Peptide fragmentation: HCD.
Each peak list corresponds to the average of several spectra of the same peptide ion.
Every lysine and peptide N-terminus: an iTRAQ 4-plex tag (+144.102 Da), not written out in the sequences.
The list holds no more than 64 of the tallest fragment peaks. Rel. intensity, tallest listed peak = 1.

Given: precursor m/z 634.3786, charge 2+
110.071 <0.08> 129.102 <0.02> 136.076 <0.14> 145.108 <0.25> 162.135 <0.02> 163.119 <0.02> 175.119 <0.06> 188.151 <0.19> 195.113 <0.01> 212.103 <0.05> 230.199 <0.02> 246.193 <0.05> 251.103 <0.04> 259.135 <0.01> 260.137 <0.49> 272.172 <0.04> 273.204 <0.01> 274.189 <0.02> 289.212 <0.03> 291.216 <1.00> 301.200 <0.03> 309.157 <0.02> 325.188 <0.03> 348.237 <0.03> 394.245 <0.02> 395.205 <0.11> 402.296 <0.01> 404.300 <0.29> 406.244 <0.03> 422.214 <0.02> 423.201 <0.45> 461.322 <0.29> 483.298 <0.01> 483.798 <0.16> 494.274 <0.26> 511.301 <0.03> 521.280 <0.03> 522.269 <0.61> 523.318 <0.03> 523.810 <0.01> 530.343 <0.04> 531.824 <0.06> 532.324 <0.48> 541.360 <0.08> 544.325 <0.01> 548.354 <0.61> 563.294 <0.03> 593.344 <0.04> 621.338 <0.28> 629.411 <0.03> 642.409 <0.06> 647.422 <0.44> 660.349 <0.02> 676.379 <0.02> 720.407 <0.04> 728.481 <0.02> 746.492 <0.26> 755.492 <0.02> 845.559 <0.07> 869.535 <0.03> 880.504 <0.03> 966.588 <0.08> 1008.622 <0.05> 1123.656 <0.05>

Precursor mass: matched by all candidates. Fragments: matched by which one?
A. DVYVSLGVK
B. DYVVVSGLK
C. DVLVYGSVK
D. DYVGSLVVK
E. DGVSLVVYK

Choice B (DYVVVSGLK).

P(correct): 0.99
Identified fragments: 136.076 Y immonium; 145.108 whole tag; 260.137 b1; 273.204 y1-18; 274.189 y1-17; 291.216 y1; 395.205 a2; 404.300 y2; 423.201 b2; 461.322 y3; 494.274 a3; 522.269 b3; 530.343 y4-18; 548.354 y4; 593.344 a4; 621.338 b4; 629.411 y5-18; 647.422 y5; 720.407 b5; 728.481 y6-18; 746.492 y6; 845.559 y7; 1008.622 y8